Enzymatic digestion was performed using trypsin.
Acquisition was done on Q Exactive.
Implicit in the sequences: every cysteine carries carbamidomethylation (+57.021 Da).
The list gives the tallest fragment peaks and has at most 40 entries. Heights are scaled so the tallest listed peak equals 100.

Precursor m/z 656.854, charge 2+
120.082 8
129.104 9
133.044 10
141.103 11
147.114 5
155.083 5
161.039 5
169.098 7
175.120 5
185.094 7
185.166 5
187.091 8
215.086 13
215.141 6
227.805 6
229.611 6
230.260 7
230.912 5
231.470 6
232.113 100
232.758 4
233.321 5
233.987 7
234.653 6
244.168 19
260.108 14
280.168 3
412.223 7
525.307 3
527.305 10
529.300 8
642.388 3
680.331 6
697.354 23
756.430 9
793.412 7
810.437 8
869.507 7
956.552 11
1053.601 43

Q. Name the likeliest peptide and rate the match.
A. CVPSLNLGDIPK, very strong, 99%

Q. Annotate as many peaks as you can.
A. y1-H2O at 129.104 | a1 at 133.044 | y1 at 147.114 | internal PS at 185.094 | a2 at 232.113 | y2 at 244.168 | b2 at 260.108 | internal PSLN at 412.223 | internal PSLNL at 525.307 | y10²⁺ at 527.305 | y5 at 529.300 | y6 at 642.388 | y7 at 756.430 | y8 at 869.507 | y9 at 956.552 | y10 at 1053.601